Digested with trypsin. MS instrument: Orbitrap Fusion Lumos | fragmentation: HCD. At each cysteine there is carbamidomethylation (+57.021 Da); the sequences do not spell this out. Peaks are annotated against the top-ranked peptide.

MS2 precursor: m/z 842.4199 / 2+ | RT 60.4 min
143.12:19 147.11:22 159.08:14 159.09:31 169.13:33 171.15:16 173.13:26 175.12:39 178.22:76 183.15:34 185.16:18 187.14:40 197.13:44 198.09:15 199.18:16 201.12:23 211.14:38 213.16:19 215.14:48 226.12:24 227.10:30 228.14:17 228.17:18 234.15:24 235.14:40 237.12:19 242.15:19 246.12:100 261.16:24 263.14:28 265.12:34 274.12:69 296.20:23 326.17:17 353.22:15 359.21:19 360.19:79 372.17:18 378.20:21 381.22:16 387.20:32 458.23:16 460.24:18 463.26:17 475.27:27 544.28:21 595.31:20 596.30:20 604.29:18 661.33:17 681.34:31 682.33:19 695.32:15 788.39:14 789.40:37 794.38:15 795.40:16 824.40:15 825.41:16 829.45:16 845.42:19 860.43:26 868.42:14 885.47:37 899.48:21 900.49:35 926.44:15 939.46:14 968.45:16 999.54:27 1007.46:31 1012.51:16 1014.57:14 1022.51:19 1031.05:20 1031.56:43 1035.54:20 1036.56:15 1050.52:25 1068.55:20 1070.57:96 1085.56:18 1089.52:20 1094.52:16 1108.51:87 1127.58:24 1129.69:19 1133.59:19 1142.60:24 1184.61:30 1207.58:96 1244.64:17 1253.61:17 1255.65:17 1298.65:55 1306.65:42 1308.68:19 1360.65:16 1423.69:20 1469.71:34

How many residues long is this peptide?
Its length is 13 residues.

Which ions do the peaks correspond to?
147.11 is y_1 +K | 234.15 is y_2 +S | 381.22 is y_3 +F | 544.28 is y_4 +Y | 681.34 is y_5 +H | 1007.46 is y_7 +YY | 1108.51 is y_8 +T | 1207.58 is y_9 +V | 604.29 is y_9²⁺ | 1306.65 is y_10 +V | 1469.71 is y_11 +Y | 215.14 is b_2 +IT | 378.20 is b_3 +Y | 197.13 is b_2-H2O | 360.19 is b_3-H2O | 187.14 is a_2 | 463.26 is int TYVV

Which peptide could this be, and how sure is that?
ITYVVTYYHYFSK (high)

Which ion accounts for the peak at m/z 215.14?
Peak m/z 215.14 -> b_2: the first 2 residues (IT), charge 1+.

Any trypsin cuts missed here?
No missed sites.